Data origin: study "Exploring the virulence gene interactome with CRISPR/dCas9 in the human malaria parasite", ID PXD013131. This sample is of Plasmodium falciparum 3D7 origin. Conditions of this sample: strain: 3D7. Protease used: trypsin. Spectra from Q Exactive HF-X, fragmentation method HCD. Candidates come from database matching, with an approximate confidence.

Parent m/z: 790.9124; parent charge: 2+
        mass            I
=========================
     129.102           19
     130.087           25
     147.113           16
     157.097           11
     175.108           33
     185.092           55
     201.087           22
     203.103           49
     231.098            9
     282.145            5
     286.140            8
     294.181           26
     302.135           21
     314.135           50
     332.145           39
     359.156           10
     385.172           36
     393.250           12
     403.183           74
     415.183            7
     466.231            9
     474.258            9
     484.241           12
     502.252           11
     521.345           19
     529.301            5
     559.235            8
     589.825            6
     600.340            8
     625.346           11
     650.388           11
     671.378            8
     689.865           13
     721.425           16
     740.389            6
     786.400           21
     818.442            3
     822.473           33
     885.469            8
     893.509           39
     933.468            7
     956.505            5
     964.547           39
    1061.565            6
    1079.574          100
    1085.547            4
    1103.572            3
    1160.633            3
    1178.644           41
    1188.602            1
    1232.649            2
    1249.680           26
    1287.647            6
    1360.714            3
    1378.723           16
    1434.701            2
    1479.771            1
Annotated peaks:
y(1) +K 147.113
y(2) +F 294.181
y(3) +V 393.250
y(4) +K 521.345
y(5) +E 650.388
y(6) +A 721.425
y(7) +T 822.473
y(8) +A 893.509
y(9) +A 964.547
y(10) +D 1079.574
y(11) +V 1178.644
y(11)(2+) 589.825
y(12) +A 1249.680
y(12)(2+) 625.346
y(13) +E 1378.723
y(13)(2+) 689.865
y(14) +T 1479.771
y(14)(2+) 740.389
b(2) +TT 203.103
b(3) +E 332.145
b(4) +A 403.183
b(5) +V 502.252
b(13) 1287.647
b(14) +F 1434.701
y(1)-H2O 129.102
y(1)-NH3 130.087
y(10)-H2O 1061.565
y(11)-H2O 1160.633
y(12)-NH3 1232.649
y(13)-H2O 1360.714
b(2)-H2O 185.092
b(3)-H2O 314.135
b(4)-H2O 385.172
b(5)-H2O 484.241
a(2) 175.108
a(5) 474.258
internal-EA 201.087
internal-TE 231.098
internal-AVD 286.140
internal-TEA 302.135
internal-DAAT 359.156
internal-EAVD 415.183
First choice: TTEAVDAATAEKVFK
Certainty: 0.99
Modified residues: none
Chemical formula: C69H113N17O25
Monoisotopic mass: 1579.8094 Da
Precursor mass error: +0.6 ppm
Share of listed intensity explained: 90%
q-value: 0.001
Protein match: Immunoglobulin G-binding protein G (spg, P06654)
Location: 243-257
Species: Streptococcus sp.
Observed mass: 1579.810 Da
Peptide ends: one end was not made by the enzyme
Stretches of unproven order: none